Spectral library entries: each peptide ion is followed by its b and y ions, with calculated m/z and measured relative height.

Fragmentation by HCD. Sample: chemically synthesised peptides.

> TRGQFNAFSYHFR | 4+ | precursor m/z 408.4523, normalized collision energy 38
158.092	29	b3 2+
175.119	68	y1
222.122	2	b4 2+
230.127	37	y3 2+
258.156	18	b2
311.658	12	y4 2+
315.178	24	b3
322.187	54	y2
355.174	24	y5 2+
428.709	6	y6 2+
443.236	85	b4
459.246	70	y3
590.305	17	b5
622.310	42	y4
687.323	2	y11 2+
704.347	3	b6
709.342	100	y5
856.410	19	y6

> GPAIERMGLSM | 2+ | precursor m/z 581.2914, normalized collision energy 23
150.058	22	y1
155.081	22	b2
226.119	40	b3
237.090	84	y2
339.203	31	b4
350.174	6	y3
406.708	2	b8 2+
407.196	6	y4
463.250	22	b9 2+
468.245	11	b5
468.736	1	y8 2+
504.254	6	y9 2+
506.766	64	b10 2+
538.236	11	y5
552.781	18	y10 2+
624.346	15	b6
694.337	26	y6
755.387	17	b7
812.408	15	b8
823.380	100	y7
925.492	92	b9
936.464	48	y8
1007.501	38	y9
1012.524	22	b10

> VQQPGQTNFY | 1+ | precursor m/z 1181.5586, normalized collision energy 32
228.134	22	b2
329.150	7	y2
356.193	23	b3
510.267	4	b5
544.240	4	y4
638.326	6	b6
672.299	3	y5
739.373	4	b7
826.373	100	y7
954.432	4	y8
1000.485	4	b9

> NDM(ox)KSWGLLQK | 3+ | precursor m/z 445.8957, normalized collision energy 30
147.113	54	y1
194.631	8	y3 2+
275.171	44	y2
388.255	100	y3
480.287	7	y8 2+
501.340	31	y4
553.805	15	y9 2+
558.361	99	y5
592.240	5	b5
611.318	8	y10 2+
744.440	33	y6
831.472	53	y7
959.567	6	y8

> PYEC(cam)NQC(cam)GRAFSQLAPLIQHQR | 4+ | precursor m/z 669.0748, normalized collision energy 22
175.119	14	y1
261.123	18	b2
303.178	12	y2
440.236	9	y3
446.262	100	y7 2+
568.295	24	y4
681.379	23	y5
799.827	57	b13 2+
805.059	62	y20 3+
856.369	37	b14 2+
891.516	78	y7
891.888	45	b15 2+

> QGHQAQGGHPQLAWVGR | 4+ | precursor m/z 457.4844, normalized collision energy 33
175.119	45	y1
186.087	1	b2
232.140	57	y2
259.148	2	y4 2+
261.625	7	b5 2+
323.146	25	b3
331.209	81	y3
333.490	3	b10 3+
451.205	17	b4
463.764	24	y8 2+
499.731	14	b10 2+
517.288	100	y4
522.242	19	b5
563.760	11	b11 2+
588.325	58	y5
589.315	33	y11 2+
620.302	2	b12 2+
655.821	3	b13 2+
688.863	4	y13 2+
701.409	54	y6
764.343	3	b8
829.468	20	y7
926.521	76	y8

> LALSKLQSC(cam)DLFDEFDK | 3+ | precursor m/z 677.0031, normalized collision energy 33
147.113	24	y1
185.128	100	b2
262.140	34	y2
298.213	8	b3
385.245	2	b4
409.208	37	y3
513.340	13	b5
538.251	42	y4
626.424	6	b6
653.278	52	y5
754.482	5	b7
800.346	64	y6
822.882	27	y13 2+
866.398	42	y14 2+
913.430	37	y7
922.940	43	y15 2+
958.459	28	y16 2+
1028.457	28	y8
1116.572	10	b10
1188.488	20	y9
1275.520	54	y10
1403.578	21	y11
1516.662	21	y12

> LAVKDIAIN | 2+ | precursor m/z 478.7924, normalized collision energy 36
133.061	100	y1
185.128	19	b2
246.145	9	y2
284.197	4	b3
317.182	1	y3
356.224	1	b7 2+
412.292	4	b4
430.266	1	y4
527.319	31	b5
640.403	17	b6
673.388	2	y6
711.440	25	b7
772.456	2	y7
824.524	2	b8
843.493	1	y8

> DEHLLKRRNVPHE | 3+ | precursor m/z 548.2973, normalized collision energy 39
148.060	100	y1
245.077	12	b2
285.119	24	y2
382.136	15	b3
382.172	22	y3
495.220	9	b4
574.836	16	y9 2+
631.378	66	y10 2+
699.907	44	y11 2+
748.416	11	b12 2+

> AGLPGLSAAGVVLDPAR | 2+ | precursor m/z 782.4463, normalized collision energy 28
175.119	5	y1
242.150	3	b3
339.203	2	b4
343.209	24	y3
396.224	4	b5
458.236	5	y4
509.308	7	b6
571.320	6	y5
596.340	3	b7
661.875	100	y14 2+
667.377	3	b8
670.388	9	y6
718.417	5	y15 2+
738.414	4	b9
769.457	4	y7
826.478	16	y8
894.504	2	b11
968.552	9	y10
1055.584	22	y11
1168.668	3	y12
1225.690	4	y13
1322.743	6	y14

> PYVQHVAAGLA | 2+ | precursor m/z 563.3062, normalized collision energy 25
203.139	13	y2
260.160	6	y3
261.123	16	b2
313.158	1	b5 2+
331.198	7	y4
360.192	5	b3
362.692	8	b6 2+
398.211	17	b7 2+
402.235	6	y5
433.730	23	b8 2+
462.240	100	b9 2+
488.250	4	b4
501.303	2	y6
518.782	38	b10 2+
625.309	9	b5
638.362	5	y7
724.378	15	b6
766.421	3	y8
795.415	13	b7
865.489	11	y9
866.452	14	b8
923.473	48	b9
1028.552	5	y10
1036.557	4	b10

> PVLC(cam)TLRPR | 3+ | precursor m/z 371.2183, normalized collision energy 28
175.119	5	y1
197.128	8	b2
271.182	1	y4 2+
272.172	5	y2
310.213	1	b3
321.706	1	y5 2+
401.721	13	y6 2+
428.273	1	y3
458.263	100	y7 2+
507.797	97	y8 2+
541.357	1	y4
642.405	2	y5